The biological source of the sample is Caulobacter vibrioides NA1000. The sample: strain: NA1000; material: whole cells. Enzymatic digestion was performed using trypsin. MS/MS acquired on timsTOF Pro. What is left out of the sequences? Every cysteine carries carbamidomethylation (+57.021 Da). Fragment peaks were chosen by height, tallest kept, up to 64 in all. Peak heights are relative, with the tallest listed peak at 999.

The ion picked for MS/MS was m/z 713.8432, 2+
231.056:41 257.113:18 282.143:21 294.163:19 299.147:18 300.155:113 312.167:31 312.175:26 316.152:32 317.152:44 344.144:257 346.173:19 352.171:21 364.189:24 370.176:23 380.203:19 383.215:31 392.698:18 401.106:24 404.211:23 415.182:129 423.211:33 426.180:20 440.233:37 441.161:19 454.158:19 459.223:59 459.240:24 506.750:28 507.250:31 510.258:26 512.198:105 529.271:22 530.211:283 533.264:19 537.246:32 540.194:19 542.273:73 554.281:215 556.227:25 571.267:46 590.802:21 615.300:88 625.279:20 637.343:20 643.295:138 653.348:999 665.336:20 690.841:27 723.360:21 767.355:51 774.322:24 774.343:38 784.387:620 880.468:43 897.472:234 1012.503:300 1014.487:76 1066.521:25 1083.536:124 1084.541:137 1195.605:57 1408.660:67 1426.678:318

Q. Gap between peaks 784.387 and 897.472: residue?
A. The gap equals 113.085 and corresponds to leucine or isoleucine (L/I), which has a residue mass of 113.084.

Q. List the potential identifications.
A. DDIADIMVNGAHR - 0.99

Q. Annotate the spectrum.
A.
312.175: y2
383.215: y3
440.233: y4
554.281: y5
653.348: y6
784.387: y7
392.698: y7²⁺
897.472: y8
1012.503: y9
506.750: y9²⁺
1083.536: y10
542.273: y10²⁺
344.144: b3
415.182: b4
530.211: b5
643.295: b6
774.343: b7
423.211: y4-NH3
537.246: y5-NH3
767.355: y7-NH3
1066.521: y10-NH3
533.264: y10-H2O²⁺
512.198: b5-H2O
625.279: b6-H2O
316.152: a3
615.300: a6
1426.678: precursor
300.155: DIA internal
507.250: y9²⁺ isotope
1084.541: y10 isotope